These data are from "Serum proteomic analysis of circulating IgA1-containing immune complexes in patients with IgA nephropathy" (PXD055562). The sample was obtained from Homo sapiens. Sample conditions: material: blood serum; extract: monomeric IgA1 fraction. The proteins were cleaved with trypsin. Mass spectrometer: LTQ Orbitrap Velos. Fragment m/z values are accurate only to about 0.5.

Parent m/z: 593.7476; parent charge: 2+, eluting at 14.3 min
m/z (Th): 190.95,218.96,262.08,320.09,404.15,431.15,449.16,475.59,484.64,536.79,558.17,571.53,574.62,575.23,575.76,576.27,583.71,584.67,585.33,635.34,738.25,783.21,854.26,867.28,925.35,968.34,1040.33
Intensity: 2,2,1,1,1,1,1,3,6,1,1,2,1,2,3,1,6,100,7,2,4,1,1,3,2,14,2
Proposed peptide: AFTECCQAADK
Estimated probability: 0.99
Mods: none
Molecular formula: C48H75N13O18S2
Bonds covered: 7 of 10
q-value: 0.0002
Source protein: Albumin (ALB, P02768)
Protein positions: 188-198
Protein's organism: Homo sapiens
Order not fixed by the main ion series: A1-F2, C5-Q7
Fragment assignments:
b2 218.96
y2 262.08
b3 320.09
y4 404.15
b4-H2O 431.15
b4 449.16
y9-H2O++ 475.59
y9++ 484.64
p-H2O++ 584.67
y7 738.25
b7 783.21
b8 854.26
y8 867.28
b9 925.35
y9 968.34
b10 1040.33